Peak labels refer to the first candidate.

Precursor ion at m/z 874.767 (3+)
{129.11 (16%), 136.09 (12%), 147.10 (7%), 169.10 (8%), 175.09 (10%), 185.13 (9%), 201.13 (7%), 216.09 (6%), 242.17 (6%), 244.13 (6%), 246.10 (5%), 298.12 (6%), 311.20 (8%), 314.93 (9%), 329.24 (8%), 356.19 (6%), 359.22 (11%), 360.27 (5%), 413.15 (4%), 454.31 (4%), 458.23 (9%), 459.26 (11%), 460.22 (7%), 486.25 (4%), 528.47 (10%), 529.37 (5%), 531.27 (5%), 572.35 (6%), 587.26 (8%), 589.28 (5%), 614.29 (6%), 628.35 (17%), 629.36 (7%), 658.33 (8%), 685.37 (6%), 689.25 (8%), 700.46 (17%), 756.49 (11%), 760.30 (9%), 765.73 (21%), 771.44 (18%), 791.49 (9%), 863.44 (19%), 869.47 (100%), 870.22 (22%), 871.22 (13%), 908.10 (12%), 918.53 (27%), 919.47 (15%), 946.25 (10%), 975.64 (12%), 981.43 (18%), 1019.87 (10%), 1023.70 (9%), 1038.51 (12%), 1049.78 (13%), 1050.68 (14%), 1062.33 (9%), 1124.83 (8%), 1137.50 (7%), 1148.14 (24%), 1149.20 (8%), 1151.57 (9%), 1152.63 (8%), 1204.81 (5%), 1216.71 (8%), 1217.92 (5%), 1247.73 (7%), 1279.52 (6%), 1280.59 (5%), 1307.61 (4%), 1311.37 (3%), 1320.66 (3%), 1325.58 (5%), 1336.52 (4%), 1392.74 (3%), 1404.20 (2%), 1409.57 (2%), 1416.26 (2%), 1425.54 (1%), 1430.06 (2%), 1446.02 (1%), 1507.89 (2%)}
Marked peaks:
mz,ion
175.09,y1 +R
359.22,y3 +PS
458.23,y4 +V
587.26,y5 +E
658.33,y6 +A
771.44,y7 +L
918.53,y8 +F
528.47,y9 2+ +H
981.43,y17 2+
1049.78,y18 2+ +H
765.73,y20 3+ +PV
1247.73,y22 2+ +SL
216.09,b2 +QS
329.24,b3 +L
244.13,y2-H2O
1038.51,y9-NH3
311.20,b3-H2O
791.49,b7-H2O
919.47,y8 isotope
Suggested sequence: QSLPVHFNIQQDCGHFLAEVPSR
Certainty: 98%
Could also be: none close
Matched intensity: 27% | Bonds covered: 13 of 22 | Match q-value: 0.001 | Protein match: Inactive tyrosine-protein kinase PEAK1 (Peak1, Q69Z38) | Species: Mus musculus | Order not fixed by the main ion series: P4-V5, F7-G14, P21-S22

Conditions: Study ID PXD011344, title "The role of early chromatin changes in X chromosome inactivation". The sample under study is from Mus musculus. Recorded for this sample: strain: TX1072 female embryonic stem cell line or derived clone; material: embryonic stem cell nuclear extract; extract: anti-FLAG immunoprecipitation, on-bead digest. Protein digestion was performed with trypsin. How were the spectra acquired? On Orbitrap Fusion, using HCD. Fragment tolerance: 0.5 m/z.